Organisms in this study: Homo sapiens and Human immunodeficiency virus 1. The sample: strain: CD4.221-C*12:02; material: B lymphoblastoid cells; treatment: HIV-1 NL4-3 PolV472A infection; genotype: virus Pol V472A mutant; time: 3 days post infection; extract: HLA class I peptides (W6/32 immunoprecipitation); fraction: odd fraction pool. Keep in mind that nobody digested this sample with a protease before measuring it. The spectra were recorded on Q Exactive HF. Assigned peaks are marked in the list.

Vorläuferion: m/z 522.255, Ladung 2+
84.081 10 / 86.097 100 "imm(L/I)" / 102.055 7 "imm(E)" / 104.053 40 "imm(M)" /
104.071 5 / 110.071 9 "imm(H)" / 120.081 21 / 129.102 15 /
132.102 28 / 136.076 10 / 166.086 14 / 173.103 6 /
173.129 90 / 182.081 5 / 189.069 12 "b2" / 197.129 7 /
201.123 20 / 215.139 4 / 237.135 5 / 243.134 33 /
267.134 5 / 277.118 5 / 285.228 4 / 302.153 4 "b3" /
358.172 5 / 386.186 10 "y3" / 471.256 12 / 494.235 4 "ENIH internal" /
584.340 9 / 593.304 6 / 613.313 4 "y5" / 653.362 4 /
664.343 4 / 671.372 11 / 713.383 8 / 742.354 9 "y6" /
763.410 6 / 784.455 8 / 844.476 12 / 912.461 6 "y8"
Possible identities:
  MGIENIHVM	99%
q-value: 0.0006
Protein: Phosphatidylinositol-3,5-bisphosphate 3-phosphatase MTMR8 (MTMR8, Q96EF0)
Organism: Homo sapiens
Order not shown by the fragments: N5-I6, H7-M9